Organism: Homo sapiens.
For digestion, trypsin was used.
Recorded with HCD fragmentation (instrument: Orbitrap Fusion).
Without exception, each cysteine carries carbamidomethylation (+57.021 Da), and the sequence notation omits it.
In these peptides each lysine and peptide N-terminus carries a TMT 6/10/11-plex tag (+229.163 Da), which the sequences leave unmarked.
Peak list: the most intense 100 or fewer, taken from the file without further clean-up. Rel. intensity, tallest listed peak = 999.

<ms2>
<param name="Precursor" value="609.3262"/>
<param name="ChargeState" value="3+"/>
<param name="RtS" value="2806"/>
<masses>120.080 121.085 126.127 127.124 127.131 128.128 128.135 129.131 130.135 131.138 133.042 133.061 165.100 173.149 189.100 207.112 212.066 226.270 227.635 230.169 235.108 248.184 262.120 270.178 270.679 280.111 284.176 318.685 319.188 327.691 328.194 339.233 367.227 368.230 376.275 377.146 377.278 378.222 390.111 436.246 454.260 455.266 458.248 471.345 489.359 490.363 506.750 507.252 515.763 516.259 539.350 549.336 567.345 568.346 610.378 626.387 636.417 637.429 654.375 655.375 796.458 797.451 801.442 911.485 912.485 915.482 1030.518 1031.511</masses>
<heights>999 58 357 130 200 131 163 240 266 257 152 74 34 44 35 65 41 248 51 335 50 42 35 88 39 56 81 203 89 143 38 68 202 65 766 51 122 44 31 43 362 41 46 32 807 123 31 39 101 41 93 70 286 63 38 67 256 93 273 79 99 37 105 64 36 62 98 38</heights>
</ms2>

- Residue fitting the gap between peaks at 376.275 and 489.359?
  They sit 113.084 apart, and that matches leucine or isoleucine (L/I) (residue mass 113.084).

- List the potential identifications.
  HSLSFNDCFLK
Match confidence: secure, 99%

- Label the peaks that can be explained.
  120.080 = imm. F; 489.359 = y2; 376.275 = y1; 454.260 = b2; 126.127 = tag reporter; 230.169 = whole tag; 567.345 = b3; 654.375 = b4; 130.135 = tag reporter; 131.138 = tag reporter; 636.417 = y3; 129.131 = tag reporter; 318.685 = b4-H2O 2+; 367.227 = b1; 127.131 = tag reporter; 128.135 = tag reporter; 133.042 = imm. C(cam); 327.691 = b4 2+; 128.128 = tag reporter; 127.124 = tag reporter; 490.363 = y2 isotope; 377.278 = y1 isotope; 801.442 = b5; 515.763 = b7 2+; 796.458 = y4; 1030.518 = b7; 539.350 = a3; 319.188 = b4-H2O 2+ isotope; 284.176 = b3 2+; 655.375 = b4 isotope; 549.336 = b3-H2O; 339.233 = a1; 207.112 = int(SF-CO); 368.230 = b1 isotope; 911.485 = y5; 568.346 = b3 isotope; 915.482 = b6; 121.085 = imm. F isotope; 377.146 = int(FND); 227.635 = b2 2+; 235.108 = int(SF); 458.248 = b6 2+; 436.246 = b2-H2O; 455.266 = b2 isotope; 507.252 = b7-NH3 2+; 328.194 = b4 2+ isotope; 912.485 = y5 isotope; 262.120 = int(FN); 471.345 = y2-H2O; 506.750 = b7-H2O 2+

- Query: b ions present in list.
  b1, b2, b3, b4, b5, b6 and b7.

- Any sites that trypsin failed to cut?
  Missed sites: 0.